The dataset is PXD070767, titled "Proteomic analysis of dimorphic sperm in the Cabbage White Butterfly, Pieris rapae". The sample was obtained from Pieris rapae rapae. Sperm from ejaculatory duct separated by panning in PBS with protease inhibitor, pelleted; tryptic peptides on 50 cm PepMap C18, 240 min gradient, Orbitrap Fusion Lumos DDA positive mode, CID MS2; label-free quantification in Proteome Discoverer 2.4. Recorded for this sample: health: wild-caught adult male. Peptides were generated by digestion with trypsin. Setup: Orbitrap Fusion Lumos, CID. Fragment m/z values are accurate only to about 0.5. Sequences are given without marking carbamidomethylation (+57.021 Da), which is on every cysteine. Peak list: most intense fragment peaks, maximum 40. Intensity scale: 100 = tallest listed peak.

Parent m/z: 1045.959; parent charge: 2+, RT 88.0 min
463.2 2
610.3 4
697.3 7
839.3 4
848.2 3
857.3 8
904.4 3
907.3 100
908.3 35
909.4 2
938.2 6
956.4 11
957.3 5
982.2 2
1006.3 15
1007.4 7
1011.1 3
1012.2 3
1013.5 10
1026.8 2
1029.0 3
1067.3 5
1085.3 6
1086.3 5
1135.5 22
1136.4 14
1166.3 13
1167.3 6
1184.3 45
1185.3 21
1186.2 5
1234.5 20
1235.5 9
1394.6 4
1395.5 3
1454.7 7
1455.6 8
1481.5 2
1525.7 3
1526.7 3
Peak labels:
463.2: y3 +CQR
610.3: y4 +F
697.3: y5 +S
907.3: y7 +PL
1006.3: y8 +V
1135.5: y9 +E
1234.5: y10 +V
1454.7: y12 +GY
1525.7: y13 +A
857.3: b8
956.4: b9 +V
1085.3: b10 +E
1184.3: b11 +V
1394.6: b13 +PL
1481.5: b14 +S
839.3: b8-H2O
938.2: b9-H2O
1067.3: b10-H2O
1166.3: b11-H2O
908.3: y7 isotope
957.3: b9 isotope
1007.4: y8 isotope
1086.3: b10 isotope
1136.4: y9 isotope
1167.3: b11-H2O isotope
1185.3: b11 isotope
1235.5: y10 isotope
1395.5: b13 isotope
1526.7: y13 isotope
ID: GDDDYAGYVEVPLSFCQR (confidence 0.99)
Modifications: only the fixed ones
Formula: C91H131N23O32S
Calculated monoisotopic mass: 2089.9051 Da
Intensity explained: 90%
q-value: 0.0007
Protein: Kazal-like domain-containing protein (PIBRA_LOCUS6787, A0A9P0TMR3)
Position in protein: 124-141
Measured neutral mass: 2089.903 Da